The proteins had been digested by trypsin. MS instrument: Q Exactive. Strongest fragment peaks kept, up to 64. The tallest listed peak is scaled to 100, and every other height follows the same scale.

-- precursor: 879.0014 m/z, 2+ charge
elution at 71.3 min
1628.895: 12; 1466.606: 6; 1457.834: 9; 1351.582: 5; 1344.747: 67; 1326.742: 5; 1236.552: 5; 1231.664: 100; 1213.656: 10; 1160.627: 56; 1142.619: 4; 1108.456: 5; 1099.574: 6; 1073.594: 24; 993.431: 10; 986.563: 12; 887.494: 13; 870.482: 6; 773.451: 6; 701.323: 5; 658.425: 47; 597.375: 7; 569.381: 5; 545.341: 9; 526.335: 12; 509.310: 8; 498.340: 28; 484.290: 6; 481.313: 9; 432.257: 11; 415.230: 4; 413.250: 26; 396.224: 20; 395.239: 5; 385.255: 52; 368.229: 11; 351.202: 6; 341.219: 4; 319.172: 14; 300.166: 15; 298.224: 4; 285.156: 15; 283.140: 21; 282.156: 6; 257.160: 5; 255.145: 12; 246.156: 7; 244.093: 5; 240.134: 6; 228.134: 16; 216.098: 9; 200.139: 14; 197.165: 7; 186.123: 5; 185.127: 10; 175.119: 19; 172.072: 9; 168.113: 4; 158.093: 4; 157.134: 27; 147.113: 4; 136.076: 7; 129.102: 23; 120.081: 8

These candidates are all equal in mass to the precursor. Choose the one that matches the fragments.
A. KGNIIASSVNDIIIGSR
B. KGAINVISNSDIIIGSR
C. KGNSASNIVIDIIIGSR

Option A. Matches (b and y ions) = 20 for A, 11 for B and 11 for C.

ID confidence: confident, 99%
Peaks accounted for: 175.119 is y1, 319.172 is y3, 432.257 is y4, 545.341 is y5, 658.425 is y6, 773.451 is y7, 887.494 is y8, 986.563 is y9, 1073.594 is y10, 1160.627 is y11, 1231.664 is y12, 1344.747 is y13, 1457.834 is y14, 1628.895 is y16, 186.123 is b2, 300.166 is b3, 413.250 is b4, 526.335 is b5, 597.375 is b6, 1099.574 is b11, 158.093 is y1-NH3, 415.230 is y4-NH3, 1142.619 is y11-H2O, 1213.656 is y12-H2O, 1326.742 is y13-H2O, 168.113 is b2-H2O, 282.156 is b3-H2O, 283.140 is b3-NH3, 395.239 is b4-H2O, 396.224 is b4-NH3, 509.310 is b5-NH3, 385.255 is a4, 498.340 is a5, 569.381 is a6, 870.482 is p-NH3++, 157.134 is internal-IA-CO, 172.072 is internal-GN, 185.127 is internal-IA, 200.139 is internal-NI-CO, 228.134 is internal-NI, 285.156 is internal-GNI, 341.219 is internal-NII